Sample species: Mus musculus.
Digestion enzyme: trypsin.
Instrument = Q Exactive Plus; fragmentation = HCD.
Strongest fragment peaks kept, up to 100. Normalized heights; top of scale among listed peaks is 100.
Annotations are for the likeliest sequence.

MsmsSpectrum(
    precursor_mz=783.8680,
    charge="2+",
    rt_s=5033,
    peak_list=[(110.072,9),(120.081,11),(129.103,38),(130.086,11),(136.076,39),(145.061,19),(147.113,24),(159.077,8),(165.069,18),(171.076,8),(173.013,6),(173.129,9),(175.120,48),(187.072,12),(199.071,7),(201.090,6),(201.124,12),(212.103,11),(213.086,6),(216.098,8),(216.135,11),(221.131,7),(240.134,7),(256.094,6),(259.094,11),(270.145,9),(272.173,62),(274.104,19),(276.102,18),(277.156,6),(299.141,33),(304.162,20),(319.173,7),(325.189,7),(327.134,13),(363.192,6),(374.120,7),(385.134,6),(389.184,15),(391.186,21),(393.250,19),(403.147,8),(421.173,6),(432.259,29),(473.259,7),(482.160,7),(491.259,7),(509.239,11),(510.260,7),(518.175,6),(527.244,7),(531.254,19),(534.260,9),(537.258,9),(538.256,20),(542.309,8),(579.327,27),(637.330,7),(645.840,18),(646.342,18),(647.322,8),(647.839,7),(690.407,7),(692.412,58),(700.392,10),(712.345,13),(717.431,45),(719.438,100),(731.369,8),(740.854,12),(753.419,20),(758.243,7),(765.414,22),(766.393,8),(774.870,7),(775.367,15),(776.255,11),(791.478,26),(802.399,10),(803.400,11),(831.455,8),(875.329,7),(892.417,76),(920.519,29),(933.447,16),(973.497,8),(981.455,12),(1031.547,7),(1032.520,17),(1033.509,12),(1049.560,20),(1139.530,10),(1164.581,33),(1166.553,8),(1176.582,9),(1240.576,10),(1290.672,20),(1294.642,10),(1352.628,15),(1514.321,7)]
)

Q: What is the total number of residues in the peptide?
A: 13 residues in total.

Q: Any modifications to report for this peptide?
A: No, nothing to report.

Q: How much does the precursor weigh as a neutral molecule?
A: Multiplying (m/z − 1.00728) by 2 gives a neutral mass of 1565.721 Da.

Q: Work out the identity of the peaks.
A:
120.081  Imm-F
145.061  b2
175.120  y1
256.094  b3-H2O
274.104  b3
304.162  y2
374.120  internal EED
385.134  b4-H2O
403.147  b4
432.259  y3
518.175  b5
579.327  y4
647.322  y10++
692.412  y5
758.243  b7-H2O
774.870  prec-H2O++
776.255  b7
791.478  y6
875.329  b8
920.519  y7
1031.547  y8-H2O
1049.560  y8
1164.581  y9

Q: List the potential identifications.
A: SGEEDEEVLFKER
Certainty: high

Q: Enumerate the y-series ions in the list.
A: y1, y2, y3, y4, y5, y6, y7, y8, y9 and y10.

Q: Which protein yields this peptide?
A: E3 SUMO-protein ligase RanBP2 (Ranbp2, Q9ERU9), residues 2754 to 2766.